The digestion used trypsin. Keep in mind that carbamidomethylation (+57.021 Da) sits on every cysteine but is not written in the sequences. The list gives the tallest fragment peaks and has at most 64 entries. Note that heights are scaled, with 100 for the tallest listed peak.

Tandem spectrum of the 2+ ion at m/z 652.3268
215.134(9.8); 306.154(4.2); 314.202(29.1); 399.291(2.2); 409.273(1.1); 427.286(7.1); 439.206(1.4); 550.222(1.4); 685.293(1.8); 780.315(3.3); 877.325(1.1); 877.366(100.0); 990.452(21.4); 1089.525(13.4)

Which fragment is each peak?
ion	m/z
y2 +MR	306.154
y4 +ED	550.222
y6 +ET	780.315
y7 +P	877.366
y8 +L	990.452
y9 +V	1089.525
b2 +TI	215.134
b3 +V	314.202
b4 +L	427.286
b4-H2O	409.273
a4	399.291

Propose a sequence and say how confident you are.
1) TIVLPETEDMR | 99%

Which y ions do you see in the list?
y2, y4, y6, y7, y8 and y9.